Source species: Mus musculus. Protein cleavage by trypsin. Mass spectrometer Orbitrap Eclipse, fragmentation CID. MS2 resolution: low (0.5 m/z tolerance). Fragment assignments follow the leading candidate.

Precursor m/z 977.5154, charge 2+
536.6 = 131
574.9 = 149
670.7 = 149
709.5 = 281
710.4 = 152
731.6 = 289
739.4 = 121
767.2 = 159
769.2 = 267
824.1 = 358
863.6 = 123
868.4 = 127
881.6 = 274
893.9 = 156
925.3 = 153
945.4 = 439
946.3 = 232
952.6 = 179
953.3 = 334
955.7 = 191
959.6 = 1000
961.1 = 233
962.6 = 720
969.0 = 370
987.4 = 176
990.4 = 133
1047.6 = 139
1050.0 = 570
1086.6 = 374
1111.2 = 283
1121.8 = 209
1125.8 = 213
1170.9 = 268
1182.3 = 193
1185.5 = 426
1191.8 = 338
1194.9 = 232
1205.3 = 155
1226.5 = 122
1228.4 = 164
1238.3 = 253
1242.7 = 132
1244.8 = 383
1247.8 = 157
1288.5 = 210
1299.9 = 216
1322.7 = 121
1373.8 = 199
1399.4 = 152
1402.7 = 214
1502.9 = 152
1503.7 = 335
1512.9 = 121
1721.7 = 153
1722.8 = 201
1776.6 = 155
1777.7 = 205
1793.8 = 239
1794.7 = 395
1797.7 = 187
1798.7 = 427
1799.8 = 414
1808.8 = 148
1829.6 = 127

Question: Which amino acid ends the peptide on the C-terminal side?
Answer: K (lysine).

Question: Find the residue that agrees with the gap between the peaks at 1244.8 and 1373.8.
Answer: Observed 129.0, residue mass 129.0, matched to glutamate (E).

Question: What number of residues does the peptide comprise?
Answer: It contains 12 residues.

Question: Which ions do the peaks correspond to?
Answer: {"1185.5": "b8", "1244.8": "y9", "1086.6": "b7", "824.1": "b5", "1503.7": "b11", "769.2": "y4", "1402.7": "b10", "1288.5": "b9", "1373.8": "y10", "987.4": "b6", "767.2": "b4", "1502.9": "y11", "868.4": "y5", "1226.5": "y9-H2O", "739.4": "a4"}

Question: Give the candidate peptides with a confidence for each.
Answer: [TMTpro]-FEEGGYVVCNTK[TMTpro] 0.99

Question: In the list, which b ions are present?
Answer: b4, b5, b6, b7, b8, b9, b10 and b11.

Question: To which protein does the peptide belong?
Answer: Galectin-9 (Lgals9, O08573), residues 65 to 76.

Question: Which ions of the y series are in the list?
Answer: y4, y5, y9, y10 and y11.

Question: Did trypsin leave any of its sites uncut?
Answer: Zero missed sites.